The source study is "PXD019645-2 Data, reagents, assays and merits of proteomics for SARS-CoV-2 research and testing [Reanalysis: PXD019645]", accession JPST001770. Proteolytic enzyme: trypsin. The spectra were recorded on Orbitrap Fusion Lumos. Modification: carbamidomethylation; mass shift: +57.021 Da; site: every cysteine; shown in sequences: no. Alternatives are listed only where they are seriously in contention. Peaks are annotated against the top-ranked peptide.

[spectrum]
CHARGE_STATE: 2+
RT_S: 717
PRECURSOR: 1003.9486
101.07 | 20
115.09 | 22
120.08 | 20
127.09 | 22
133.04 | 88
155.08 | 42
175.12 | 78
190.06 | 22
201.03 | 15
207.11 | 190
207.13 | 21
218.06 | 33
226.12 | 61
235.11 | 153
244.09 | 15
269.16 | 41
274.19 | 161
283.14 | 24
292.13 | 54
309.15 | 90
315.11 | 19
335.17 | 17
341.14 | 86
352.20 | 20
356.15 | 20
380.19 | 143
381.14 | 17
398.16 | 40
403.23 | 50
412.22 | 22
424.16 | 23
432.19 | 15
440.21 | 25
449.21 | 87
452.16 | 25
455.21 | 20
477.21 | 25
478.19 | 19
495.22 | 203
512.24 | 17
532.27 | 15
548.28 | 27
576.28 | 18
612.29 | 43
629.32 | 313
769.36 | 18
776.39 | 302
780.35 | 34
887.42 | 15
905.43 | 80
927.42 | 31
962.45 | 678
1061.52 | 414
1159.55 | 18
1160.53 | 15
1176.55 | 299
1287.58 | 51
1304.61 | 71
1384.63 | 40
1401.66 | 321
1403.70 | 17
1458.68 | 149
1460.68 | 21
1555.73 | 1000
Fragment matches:
y14 1555.73
y8 962.45
y9 1061.52
y12 1401.66
y5 629.32
y6 776.39
y10 1176.55
internal PGPQD 495.22
a2 207.11
y2 274.19
b2 235.11
y13 1458.68
internal PGPQ 380.19
imm(C(cam)) 133.04
internal PQD 341.14
y7 905.43
y1 175.12
y11 1304.61
internal PQ 226.12
b3 292.13
y11-17 1287.58
y3 403.23
y5-17 612.29
internal PG 155.08
y12-17 1384.63
internal GPQD 398.16
internal GC 218.06
b4 452.16
internal PQDV 440.21
internal GPQ 283.14
a4 424.16
internal GC-28 190.06
internal PG-28 127.09
imm(F) 120.08
internal PEEV 455.21
internal PEE 356.15
imm(Q) 101.07
internal GCP 315.11
y14-18^2 769.36
y4 532.27
y7-18 887.42
internal QD 244.09
First choice: SFGCPGPQDVGEFPEEVR
Probability correct: 99%
Monoisotopic mass: 2005.8840 Da | Error: -0.7 ppm | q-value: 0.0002 | Order taken from the database: S1-F2